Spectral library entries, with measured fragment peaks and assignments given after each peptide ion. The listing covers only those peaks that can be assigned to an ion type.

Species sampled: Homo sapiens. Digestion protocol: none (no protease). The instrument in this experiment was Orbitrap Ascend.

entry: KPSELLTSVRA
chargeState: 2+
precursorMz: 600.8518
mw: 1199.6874
peakList:
  209.13: 0.01  # b2-NH3
  226.15: 0.04  # b2
  314.13: 0.01  # internal PSE
  533.31: 0.02  # y5
  555.32: 0.01  # b5
  556.33: 0.01  # b10 2+
  646.39: 0.04  # y6
  668.40: 0.02  # b6
  759.47: 0.03  # y7
  888.52: 0.03  # y8
  957.54: 0.02  # y9-H2O
  975.55: 0.12  # y9
  1072.60: 0.34  # y10
  1200.70: 1.00  # prec
Certainty: 99%

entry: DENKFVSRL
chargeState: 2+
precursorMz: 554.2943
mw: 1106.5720
peakList:
  120.08: 0.02  # imm F
  217.08: 0.06  # a2
  245.08: 0.03  # b2
  375.24: 0.05  # y3
  474.30: 0.11  # y4
  496.78: 0.03  # y8 2+
  545.29: 0.01  # prec-H2O 2+
  621.37: 0.26  # y5
  634.28: 0.02  # b5
  749.47: 0.06  # y6
  863.51: 0.15  # y7
  974.54: 0.05  # y8-H2O
  1107.58: 1.00  # prec
Certainty: 99%

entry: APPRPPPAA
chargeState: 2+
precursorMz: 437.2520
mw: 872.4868
peakList:
  141.10: 0.12  # a2
  169.10: 0.04  # b2
  254.16: 0.05  # internal PR
  258.15: 0.02  # y3
  260.16: 0.05  # b5 2+
  355.20: 0.06  # y4
  422.25: 0.05  # b4
  452.25: 0.10  # y5
  519.30: 0.02  # b5
  588.36: 0.03  # a6
  608.35: 0.02  # y6
  616.36: 0.18  # b6
  705.40: 1.00  # y7
  713.41: 0.10  # b7
  784.45: 0.03  # b8
  802.46: 0.25  # y8
Certainty: 99%